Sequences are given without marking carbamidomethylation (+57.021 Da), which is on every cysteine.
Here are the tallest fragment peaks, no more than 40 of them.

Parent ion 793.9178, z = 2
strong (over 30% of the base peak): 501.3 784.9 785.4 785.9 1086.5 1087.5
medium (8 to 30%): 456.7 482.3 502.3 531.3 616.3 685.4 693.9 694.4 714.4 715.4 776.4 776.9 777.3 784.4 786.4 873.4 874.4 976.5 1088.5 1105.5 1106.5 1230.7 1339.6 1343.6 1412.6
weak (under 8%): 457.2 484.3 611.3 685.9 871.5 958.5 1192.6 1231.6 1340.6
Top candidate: AERGSQSALADLVNR
Probability: 99%
Chemical formula: C64H111N23O24
Precursor error: +2.4 ppm
Matched intensity: 39%
Bond coverage: 6 of 14
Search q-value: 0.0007
From protein: Cell division coordinator CpoB (cpoB, A0A1E7YUB1)
Organism: Acidithiobacillus caldus
Precursor neutral mass: 1585.821 Da
Order not fixed by the main ion series: A1-E2, G4-Q6, A8-A10, D11-N14
Peak annotations: parent-18(2+) at 784.9; y10 or b11 at 1086.5; y4 or b5 at 501.3; y13(2+) at 693.9; b14 at 1412.6; y5 at 616.3; y12 at 1230.7; y9 at 958.5; y12 isotope at 1231.6; y8 at 871.5; b6-18 at 611.3

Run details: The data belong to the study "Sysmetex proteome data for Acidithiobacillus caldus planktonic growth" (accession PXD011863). The analysed material came from Acidithiobacillus caldus. The sample: material: planktonic cells. The protein sample was treated with trypsin for digestion. Data acquired on LTQ Orbitrap Elite. Fragment masses are of low resolution, good to about 0.5 m/z.